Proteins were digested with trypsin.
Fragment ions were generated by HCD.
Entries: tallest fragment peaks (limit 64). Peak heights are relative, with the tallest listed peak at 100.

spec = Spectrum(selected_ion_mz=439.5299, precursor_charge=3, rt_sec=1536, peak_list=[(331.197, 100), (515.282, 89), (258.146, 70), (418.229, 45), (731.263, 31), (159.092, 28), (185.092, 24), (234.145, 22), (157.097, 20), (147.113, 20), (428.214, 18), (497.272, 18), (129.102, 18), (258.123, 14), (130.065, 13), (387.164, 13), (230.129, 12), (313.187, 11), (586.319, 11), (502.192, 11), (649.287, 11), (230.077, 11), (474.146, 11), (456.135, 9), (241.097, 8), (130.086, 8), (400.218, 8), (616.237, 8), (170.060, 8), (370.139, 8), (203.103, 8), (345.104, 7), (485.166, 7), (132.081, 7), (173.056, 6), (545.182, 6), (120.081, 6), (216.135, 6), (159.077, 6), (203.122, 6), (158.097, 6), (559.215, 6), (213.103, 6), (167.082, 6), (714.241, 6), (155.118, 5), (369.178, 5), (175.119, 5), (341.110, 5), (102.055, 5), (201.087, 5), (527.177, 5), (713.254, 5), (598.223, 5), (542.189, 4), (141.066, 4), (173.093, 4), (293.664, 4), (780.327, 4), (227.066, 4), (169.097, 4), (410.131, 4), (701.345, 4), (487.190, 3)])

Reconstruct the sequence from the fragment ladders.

In neutral form, the 3+ precursor at m/z 439.5299 has a mass of 1315.568 Da.

y series read C-terminus first; origin at water plus a proton (19.018):
y1 147.113: +128.095 = K
y2 234.145: +87.032 = S
y3 331.197: +97.052 = P
y4 418.229: +87.032 = S
y5 515.282: +97.053 = P
y6 586.319: +71.037 = A
y7 701.345: +115.026 = D
MH+ exceeds the last y ion by 615.23, corresponding to a stretch of undetermined residues

b ladder, read from the N-terminal end, beginning with a proton (1.007):
b2 258.123: +257.116 = perhaps A + W, or E + Q (order unknown)
b3 387.164: +129.041 = E
b4 502.192: +115.028 = D
b5 559.215: +57.023 = G
b6 616.237: +57.022 = G
b7 731.263: +115.026 = D

Reading, N- to C-terminus: {257.116}EDGGDAPSPSK (unresolved stretches are given as masses).

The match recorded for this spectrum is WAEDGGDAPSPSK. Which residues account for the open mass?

Gap 257.116 -> WA (257.116)
Whole peptide: calculated 1315.568 Da, measured 1315.568.

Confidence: confident
Fragment ions:
| m/z | ion |
|---|---|
| 147.113 | y1+ |
| 234.145 | y2+ |
| 331.197 | y3+ |
| 418.229 | y4+ |
| 515.282 | y5+ |
| 258.146 | y5++ |
| 586.319 | y6+ |
| 293.664 | y6++ |
| 701.345 | y7+ |
| 258.123 | b2+ |
| 387.164 | b3+ |
| 502.192 | b4+ |
| 559.215 | b5+ |
| 616.237 | b6+ |
| 731.263 | b7+ |
| 129.102 | y1-H2O+ |
| 130.086 | y1-NH3+ |
| 216.135 | y2-H2O+ |
| 313.187 | y3-H2O+ |
| 157.097 | y3-H2O++ |
| 400.218 | y4-H2O+ |
| 497.272 | y5-H2O+ |
| 598.223 | b6-H2O+ |
| 713.254 | b7-H2O+ |
| 230.129 | a2+ |
| 167.082 | internal PS-H2O |
| 169.097 | internal AP |
| 173.056 | internal DG |
| 173.093 | internal AE-CO |
| 185.092 | internal PS |
| 201.087 | internal AE |
| 230.077 | internal DGG |
| 345.104 | internal DGGD |
| 369.178 | internal PSPS |
| 102.055 | Imm-E |
| 159.092 | Imm-W |